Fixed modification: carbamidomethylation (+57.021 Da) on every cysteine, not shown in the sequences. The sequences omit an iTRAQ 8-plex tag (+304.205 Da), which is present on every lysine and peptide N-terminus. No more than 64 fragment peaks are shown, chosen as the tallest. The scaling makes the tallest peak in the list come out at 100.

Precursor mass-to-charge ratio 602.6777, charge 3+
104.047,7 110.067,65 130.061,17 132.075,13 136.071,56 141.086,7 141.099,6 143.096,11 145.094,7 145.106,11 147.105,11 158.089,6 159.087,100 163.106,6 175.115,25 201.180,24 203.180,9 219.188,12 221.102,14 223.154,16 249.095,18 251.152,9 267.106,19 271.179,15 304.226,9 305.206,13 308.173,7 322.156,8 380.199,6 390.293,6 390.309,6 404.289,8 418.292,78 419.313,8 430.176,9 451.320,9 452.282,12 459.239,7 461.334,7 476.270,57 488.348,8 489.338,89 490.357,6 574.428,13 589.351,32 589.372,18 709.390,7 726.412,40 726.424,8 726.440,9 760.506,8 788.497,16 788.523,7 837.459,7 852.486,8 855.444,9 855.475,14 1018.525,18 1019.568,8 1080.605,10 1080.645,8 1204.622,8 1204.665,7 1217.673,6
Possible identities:
#1 LALWYEHLGMIR	0.99
Elemental formula: C78[13C]7H132N21[15N]O19S
Precursor error: +8.2 ppm
Share of listed intensity explained: 40%
Cleavages seen: 7 of 11
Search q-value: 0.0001
Order taken from the database: L3-W4, G9-R12
Peak assignments: 271.179 is y2-17, 308.173 is HLG internal, 390.309 is a1, 418.292 is b1, 430.176 is YEH internal, 459.239 is y4-17, 461.334 is a2, 476.270 is y4, 489.338 is b2, 574.428 is a3, 589.351 is y5, 709.390 is y6-17, 726.412 is y6, 760.506 is a4, 788.497 is b4, 855.444 is y7, 1018.525 is y8, 1080.605 is b6, 1217.673 is b7

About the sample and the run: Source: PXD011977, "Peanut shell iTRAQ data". The sample is from Arachis hypogaea. Sample conditions: run type: fraction series; material: shell; extract: high-pH reversed-phase peptide fraction; itraq channels: mixed treatment conditions. The peptides come from proteins digested with trypsin. The mass spectrometer was TripleTOF 5600.